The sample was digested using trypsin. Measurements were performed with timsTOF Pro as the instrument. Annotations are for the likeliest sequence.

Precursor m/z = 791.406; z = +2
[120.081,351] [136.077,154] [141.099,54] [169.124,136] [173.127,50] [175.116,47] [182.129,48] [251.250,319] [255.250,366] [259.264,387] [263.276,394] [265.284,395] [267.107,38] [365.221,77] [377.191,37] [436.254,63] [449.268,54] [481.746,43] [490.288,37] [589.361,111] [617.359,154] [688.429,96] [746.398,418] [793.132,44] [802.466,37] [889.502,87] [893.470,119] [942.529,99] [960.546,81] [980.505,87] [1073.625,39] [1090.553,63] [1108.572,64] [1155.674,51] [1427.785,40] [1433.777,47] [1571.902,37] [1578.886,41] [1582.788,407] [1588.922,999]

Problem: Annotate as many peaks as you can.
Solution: 120.081 = Imm-F, 449.268 = b2, 589.361 = a4, 617.359 = b4, 746.398 = b5, 893.470 = b6, 980.505 = b7, 1090.553 = b8-H2O, 1108.572 = b8

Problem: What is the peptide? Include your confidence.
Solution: [TMTpro]-GSPAEFSQLQVD
Confidence: confident

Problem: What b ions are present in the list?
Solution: b2, b4, b5, b6, b7 and b8.

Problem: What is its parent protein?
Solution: LIM domain only protein 7 (H671_1g3086, A0A061IHK7), residues 1097 to 1108; the same sequence is also encoded elsewhere (other genes: 4).